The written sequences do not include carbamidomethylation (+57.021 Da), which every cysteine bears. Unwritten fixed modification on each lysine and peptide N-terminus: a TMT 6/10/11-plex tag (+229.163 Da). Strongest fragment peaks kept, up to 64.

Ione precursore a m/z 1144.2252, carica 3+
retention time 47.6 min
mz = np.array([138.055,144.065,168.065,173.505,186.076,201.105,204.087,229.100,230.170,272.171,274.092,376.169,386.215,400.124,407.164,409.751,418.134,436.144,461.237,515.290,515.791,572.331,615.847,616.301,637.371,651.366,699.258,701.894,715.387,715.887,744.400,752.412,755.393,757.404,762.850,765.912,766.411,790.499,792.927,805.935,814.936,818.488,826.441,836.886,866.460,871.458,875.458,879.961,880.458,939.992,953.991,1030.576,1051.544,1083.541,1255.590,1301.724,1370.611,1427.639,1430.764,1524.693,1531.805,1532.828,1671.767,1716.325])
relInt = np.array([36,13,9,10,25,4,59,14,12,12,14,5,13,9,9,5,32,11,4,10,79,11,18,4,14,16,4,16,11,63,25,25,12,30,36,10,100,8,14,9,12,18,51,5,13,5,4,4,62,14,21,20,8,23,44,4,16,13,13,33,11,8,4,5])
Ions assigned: 201.105: int(PM-CO), 229.100: int(PM), 230.170: whole tag, 272.171: y2, 376.169: int(PMF), 386.215: y3, 409.751: b3(2+), 461.237: b2, 515.791: b5(2+), 572.331: b6(2+), 615.847: b7(2+), 616.301: y5, 651.366: b8(2+), 715.887: b9(2+), 757.404: b10-H2O(2+), 762.850: y14(2+), 766.411: b10(2+), 790.499: a3, 805.935: b11-H2O(2+), 814.936: b11(2+), 818.488: b3, 826.441: y7, 871.458: b12-H2O(2+), 880.458: b12(2+), 953.991: b13(2+), 1030.576: b5, 1083.541: y9, 1255.590: y11, 1301.724: b8, 1370.611: y12, 1427.639: y13, 1430.764: b9, 1524.693: y14, 1531.805: b10, 1671.767: y15
Suggested sequence: ACKPDLSAETPMFPGN(+0.98)GDEQPLTENPR - 99%
Intensity explained: 65%; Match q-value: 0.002; Organism: Homo sapiens; Neutral mass: 3429.654 Da; Stretches of unproven order: A1-C2, P4-D5, G17-D18, E19-Q20, P21-L22, T23-E24, P26-R27

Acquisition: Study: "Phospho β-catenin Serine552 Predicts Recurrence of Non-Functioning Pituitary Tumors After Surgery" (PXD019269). The sample is from Homo sapiens. Experimental condition: material: pituitary tumour tissue; clinical group: non-functioning pituitary tumour; extract: TiO2 phosphopeptide enrichment; tmt channels: non-invasive/non-recurrent (126), invasive (127, 129), recurrent (130); fraction: bRPLC fraction 5. The digesting enzyme was trypsin. Precursors were fragmented using HCD; instrument: LTQ Orbitrap.